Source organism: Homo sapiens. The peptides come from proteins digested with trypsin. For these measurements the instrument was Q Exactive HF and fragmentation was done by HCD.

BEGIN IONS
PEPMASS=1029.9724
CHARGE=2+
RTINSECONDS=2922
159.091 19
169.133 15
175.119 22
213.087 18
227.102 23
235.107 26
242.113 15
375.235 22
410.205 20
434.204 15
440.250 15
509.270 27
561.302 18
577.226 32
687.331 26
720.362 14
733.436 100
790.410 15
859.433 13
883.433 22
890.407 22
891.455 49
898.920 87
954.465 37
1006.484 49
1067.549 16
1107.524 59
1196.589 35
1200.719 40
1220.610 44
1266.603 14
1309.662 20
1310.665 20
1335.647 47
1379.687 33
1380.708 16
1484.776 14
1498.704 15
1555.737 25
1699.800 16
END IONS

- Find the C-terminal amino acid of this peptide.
  R, that is, arginine.

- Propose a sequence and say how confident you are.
  DFPGSGYDLTDTTQADLSR, probability 99%

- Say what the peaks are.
  175.119 -> y(1)+ | 235.107 -> a(2)+ | 242.113 -> internal-PGS | 375.235 -> y(3)+ | 561.302 -> y(5)+ | 577.226 -> internal-PGSGYD | 790.410 -> y(7)+ | 890.407 -> y(17)-NH3++ | 891.455 -> y(8)+ | 898.920 -> y(17)++ | 1006.484 -> y(9)+ | 1107.524 -> y(10)+ | 1220.610 -> y(11)+ | 1335.647 -> y(12)+ | 1498.704 -> y(13)+ | 1555.737 -> y(14)+ | 1699.800 -> y(16)+

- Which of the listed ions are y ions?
  y1, y3, y5, y7, y8, y9, y10, y11, y12, y13, y14, y16 and y17.

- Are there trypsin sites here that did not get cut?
  It has none.

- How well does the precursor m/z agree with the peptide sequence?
  Calc. m/z 1029.9662, error +6.0 ppm.